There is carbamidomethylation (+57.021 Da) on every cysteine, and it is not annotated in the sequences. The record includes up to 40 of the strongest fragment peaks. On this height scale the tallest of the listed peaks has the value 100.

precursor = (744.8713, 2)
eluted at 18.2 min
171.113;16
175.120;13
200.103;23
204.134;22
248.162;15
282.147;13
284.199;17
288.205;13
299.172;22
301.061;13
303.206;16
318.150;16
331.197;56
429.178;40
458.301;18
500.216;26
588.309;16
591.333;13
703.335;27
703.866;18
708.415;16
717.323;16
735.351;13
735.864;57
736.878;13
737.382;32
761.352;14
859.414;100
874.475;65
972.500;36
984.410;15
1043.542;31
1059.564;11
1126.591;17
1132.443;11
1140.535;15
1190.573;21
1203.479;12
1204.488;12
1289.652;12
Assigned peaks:
| m/z | ion |
|---|---|
| 331.20 | y3 +PSK |
| 703.34 | y6 +DEQ |
| 859.41 | y8 +GV |
| 972.50 | y9 +I |
| 1043.54 | y10 +A |
| 1190.57 | y11 +M[Oxidation] |
| 1289.65 | y12 +V |
| 200.10 | b2 +QA |
| 299.17 | b3 +V |
| 282.15 | b3-NH3 |
| 429.18 | b4-NH3 |
| 500.22 | b5-NH3 |
| 1140.54 | b11-H2O |
| 735.86 | parent-H2O^2+ |
| 171.11 | int. AV |
| 318.15 | int. AVM[Oxidation] |
Possible peptides: {"QAVM[Oxidation]AIGVDEQPSK": "99%"}
Mods: oxidation on M4; Molecular formula: C62H105N17O23S; Monoisotopic mass: 1487.7290 Da; Mass error: -0.6 ppm; Share of listed intensity explained: 55%; Cleavages seen: 7 of 13; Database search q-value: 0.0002; Observed mass: 1487.728 Da; Order taken from the database: Q1-A2, G7-V8, D9-Q11, P12-K14

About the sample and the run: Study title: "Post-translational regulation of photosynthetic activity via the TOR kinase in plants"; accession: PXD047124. Species: Nicotiana benthamiana. The sample: material: leaf; treatment: biotin labelling; time: 30 min; extract: streptavidin enrichment of biotinylated proteins. The proteins underwent trypsin digestion. Acquired on Q Exactive with HCD.